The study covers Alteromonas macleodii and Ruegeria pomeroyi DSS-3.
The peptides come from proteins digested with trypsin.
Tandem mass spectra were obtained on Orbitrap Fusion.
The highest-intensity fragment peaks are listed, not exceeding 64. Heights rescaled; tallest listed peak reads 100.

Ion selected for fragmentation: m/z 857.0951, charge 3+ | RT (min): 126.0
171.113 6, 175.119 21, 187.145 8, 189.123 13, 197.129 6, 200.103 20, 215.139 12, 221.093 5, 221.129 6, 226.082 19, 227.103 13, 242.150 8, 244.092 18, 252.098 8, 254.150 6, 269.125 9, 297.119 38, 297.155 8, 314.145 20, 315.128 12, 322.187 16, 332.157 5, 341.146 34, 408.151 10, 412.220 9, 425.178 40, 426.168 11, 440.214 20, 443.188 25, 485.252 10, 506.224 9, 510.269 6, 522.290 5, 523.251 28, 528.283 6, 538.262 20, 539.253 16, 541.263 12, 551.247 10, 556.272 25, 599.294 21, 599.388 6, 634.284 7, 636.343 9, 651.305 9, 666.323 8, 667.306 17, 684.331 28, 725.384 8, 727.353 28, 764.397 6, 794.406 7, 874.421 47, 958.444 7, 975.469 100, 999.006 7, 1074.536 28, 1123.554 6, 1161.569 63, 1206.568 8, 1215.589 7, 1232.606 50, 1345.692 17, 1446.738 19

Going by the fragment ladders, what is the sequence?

Charge 3+ and m/z 857.0951 put the neutral mass of the precursor at 2568.263 Da.

Series: y; read from: C-terminus; start: water plus a proton (19.018):
y1 175.119: +156.101 = R
y2 322.187: +147.068 = F
y3 485.252: +163.065 = Y
y4 599.294: +114.042 = N
y5 727.353: +128.059 = Q
y6 874.421: +147.068 = F
y7 975.469: +101.048 = T
y8 1074.536: +99.067 = V
y9 1161.569: +87.033 = S
y10 1232.606: +71.037 = A
y11 1345.692: +113.086 = L/I
y12 1446.738: +101.046 = T
Spacing between the final y ion and MH+: 1122.53 = unidentified residues

The b series goes from the N-terminus, and its starting value is a proton (1.007):
b2 244.092: +243.085 = possibly D + Q, or E + N, or G + W
b3 315.128: +71.036 = A
b4 443.188: +128.060 = Q
b5 556.272: +113.084 = L/I
b6 684.331: +128.059 = Q

From b 684.331, y 1446.738 and the neutral mass: 439.21 = unidentified residues

That gives <gap 243.085>AQLQ<gap 439.21>TLASVTFQNYFR; these steps do not settle the rest. Each L may be isoleucine.

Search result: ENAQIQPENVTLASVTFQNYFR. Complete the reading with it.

EN accounts for the 243.085 gap (calc. 243.086).
PENV accounts for the 439.21 gap (calc. 439.207).
The peptide's calculated mass is 2568.261 Da.

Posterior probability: 99%
Matched peaks:
| m/z | ion |
|---|---|
| 175.12 | y1 |
| 187.15 | int. TL-CO |
| 197.13 | int. TL-H2O |
| 200.10 | int. AQ |
| 215.14 | int. TL |
| 226.08 | b2-H2O |
| 227.10 | int. PE |
| 242.15 | int. QI |
| 244.09 | b2 |
| 297.12 | b3-H2O |
| 314.15 | int. NAQ |
| 315.13 | b3 |
| 322.19 | y2 |
| 341.15 | int. PEN |
| 425.18 | b4-H2O |
| 440.21 | int. PENV |
| 443.19 | b4 |
| 485.25 | y3 |
| 538.26 | b5-H2O |
| 541.26 | int. PENVT |
| 556.27 | b5 |
| 599.29 | y4 |
| 666.32 | b6-H2O |
| 667.31 | b6-NH3 |
| 684.33 | b6 |
| 727.35 | y5 |
| 764.40 | y13-H2O 2+ |
| 874.42 | y6 |
| 958.44 | y7-NH3 |
| 975.47 | y7 |
| 1074.54 | y8 |
| 1161.57 | y9 |
| 1206.57 | b11-H2O |
| 1215.59 | y10-NH3 |
| 1232.61 | y10 |
| 1345.69 | y11 |
| 1446.74 | y12 |